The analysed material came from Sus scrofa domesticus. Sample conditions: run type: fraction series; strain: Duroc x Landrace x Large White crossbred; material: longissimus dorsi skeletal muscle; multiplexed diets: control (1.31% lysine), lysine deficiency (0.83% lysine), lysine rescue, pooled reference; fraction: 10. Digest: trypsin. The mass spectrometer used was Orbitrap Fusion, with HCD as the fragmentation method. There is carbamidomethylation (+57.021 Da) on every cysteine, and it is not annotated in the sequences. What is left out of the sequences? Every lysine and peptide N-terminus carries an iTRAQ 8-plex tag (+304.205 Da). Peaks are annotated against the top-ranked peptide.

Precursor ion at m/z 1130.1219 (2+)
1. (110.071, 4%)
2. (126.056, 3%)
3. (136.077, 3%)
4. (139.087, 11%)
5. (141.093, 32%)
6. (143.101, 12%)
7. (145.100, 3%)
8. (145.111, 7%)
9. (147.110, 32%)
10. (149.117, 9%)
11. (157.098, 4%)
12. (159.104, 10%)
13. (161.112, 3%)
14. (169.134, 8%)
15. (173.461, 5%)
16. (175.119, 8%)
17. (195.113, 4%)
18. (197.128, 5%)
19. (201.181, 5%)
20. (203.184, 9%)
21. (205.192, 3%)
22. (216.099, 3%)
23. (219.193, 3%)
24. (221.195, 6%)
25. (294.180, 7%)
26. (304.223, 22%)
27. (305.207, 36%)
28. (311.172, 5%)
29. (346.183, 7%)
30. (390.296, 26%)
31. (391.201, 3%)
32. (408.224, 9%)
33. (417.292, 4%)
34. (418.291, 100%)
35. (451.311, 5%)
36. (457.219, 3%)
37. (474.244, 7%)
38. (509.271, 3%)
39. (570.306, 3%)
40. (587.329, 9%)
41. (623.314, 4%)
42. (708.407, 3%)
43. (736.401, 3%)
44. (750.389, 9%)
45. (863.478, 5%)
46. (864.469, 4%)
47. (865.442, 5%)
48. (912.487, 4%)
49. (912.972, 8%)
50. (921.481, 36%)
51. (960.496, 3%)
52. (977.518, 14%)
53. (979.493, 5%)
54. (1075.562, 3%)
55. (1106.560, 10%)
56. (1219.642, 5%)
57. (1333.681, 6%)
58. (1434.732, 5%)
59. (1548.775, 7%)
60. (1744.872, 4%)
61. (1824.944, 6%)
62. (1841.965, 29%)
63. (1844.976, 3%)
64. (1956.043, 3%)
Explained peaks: y1 (175.119) | y3 (346.183) | y4 (474.244) | y5 (587.329) | y6 (750.389) | y7 (863.478) | y8 (977.518) | y9 (1106.560) | y10 (1219.642) | y11 (1333.681) | y12 (1434.732) | y13 (1548.775) | y16 (1841.965) | y16(2+) (921.481) | b1 (418.291) | y4-NH3 (457.219) | y5-NH3 (570.306) | y8-NH3 (960.496) | y16-NH3 (1824.944) | y16-NH3(2+) (912.972) | a1 (390.296) | internal PV-CO (169.134) | internal PP (195.113) | internal PV (197.128) | internal NT (216.099) | internal PPV (294.180) | internal PVN (311.172) | internal PPVN (408.224) | internal PPVNT (509.271) | internal PPVNTN (623.314) | Imm-Y (136.077)
Suggested sequence: IPPVNTNLENLYLQGNR [firm, 99%]
Mods: only the fixed ones
Calculated mass: 2258.2326 Da
Backbone bonds with an ion: 13 of 16
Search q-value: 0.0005
Order not fixed by the main ion series: P2-V4, G15-N16